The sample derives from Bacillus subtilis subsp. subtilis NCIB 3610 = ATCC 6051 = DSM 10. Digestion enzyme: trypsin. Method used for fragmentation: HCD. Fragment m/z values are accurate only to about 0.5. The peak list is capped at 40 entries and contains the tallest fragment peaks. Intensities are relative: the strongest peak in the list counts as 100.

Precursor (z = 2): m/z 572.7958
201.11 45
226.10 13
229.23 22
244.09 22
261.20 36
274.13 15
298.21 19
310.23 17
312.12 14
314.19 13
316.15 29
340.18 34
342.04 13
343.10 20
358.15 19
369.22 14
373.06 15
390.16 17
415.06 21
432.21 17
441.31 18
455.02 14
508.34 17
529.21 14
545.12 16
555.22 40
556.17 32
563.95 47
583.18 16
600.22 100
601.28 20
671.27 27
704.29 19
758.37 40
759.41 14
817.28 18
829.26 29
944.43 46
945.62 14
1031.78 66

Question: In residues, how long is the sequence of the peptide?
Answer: 11 residues long.

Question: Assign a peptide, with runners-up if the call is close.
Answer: ISDASAPLENK [very high]

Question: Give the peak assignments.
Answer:
y2+ 261.20
y3+ 390.16
y5+ 600.22
y6+ 671.27
y7+ 758.37
y9+ 944.43
b2+ 201.11
b3+ 316.15
b6+ 545.12
y2-NH3+ 244.09
y3-NH3+ 373.06
b3-H2O+ 298.21
b4-H2O+ 369.22
p-H2O++ 563.95
y5+ iso1 601.28
y7+ iso1 759.41
y9+ iso1 945.62

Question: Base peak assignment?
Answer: The peak at m/z 600.22 is y5+: the last 5 residues (PLENK), charge 1+.